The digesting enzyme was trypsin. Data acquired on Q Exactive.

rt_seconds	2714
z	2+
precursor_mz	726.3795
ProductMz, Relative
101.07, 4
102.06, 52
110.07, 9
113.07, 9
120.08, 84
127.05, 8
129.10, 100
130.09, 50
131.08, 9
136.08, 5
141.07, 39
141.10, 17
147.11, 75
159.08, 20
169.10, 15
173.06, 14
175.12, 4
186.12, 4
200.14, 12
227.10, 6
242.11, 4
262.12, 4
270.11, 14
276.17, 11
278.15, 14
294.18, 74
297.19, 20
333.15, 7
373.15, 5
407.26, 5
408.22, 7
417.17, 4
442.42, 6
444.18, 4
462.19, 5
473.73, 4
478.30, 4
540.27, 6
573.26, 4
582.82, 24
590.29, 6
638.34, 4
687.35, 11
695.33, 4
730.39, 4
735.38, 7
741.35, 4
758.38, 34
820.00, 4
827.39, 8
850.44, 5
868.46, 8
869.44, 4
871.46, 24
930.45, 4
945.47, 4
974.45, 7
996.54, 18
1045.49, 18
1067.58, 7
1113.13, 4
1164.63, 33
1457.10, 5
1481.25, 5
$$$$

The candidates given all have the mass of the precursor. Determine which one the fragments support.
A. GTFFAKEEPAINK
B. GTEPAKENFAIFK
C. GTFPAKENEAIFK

Answer B: GTEPAKENFAIFK.

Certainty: 0.99
Annotation: 102.06 = E immonium; 120.08 = F immonium; 129.10 = y1-H2O; 130.09 = y1-NH3; 131.08 = a2; 141.07 = b2-H2O; 141.10 = internal PA-CO; 147.11 = y1; 159.08 = b2; 169.10 = internal PA; 200.14 = internal AK; 227.10 = internal EP; 262.12 = internal NF; 270.11 = b3-H2O; 276.17 = y2-H2O; 294.18 = y2; 297.19 = internal PAK; 333.15 = internal NFA; 407.26 = y3; 462.19 = internal ENFA; 478.30 = y4; 540.27 = internal PAKEN; 582.82 = y10++; 638.34 = y11-H2O++; 687.35 = internal PAKENF; 695.33 = b7-H2O; 827.39 = b8; 850.44 = y7-H2O; 868.46 = y7; 974.45 = b9; 996.54 = y8; 1045.49 = b10; 1067.58 = y9; 1164.63 = y10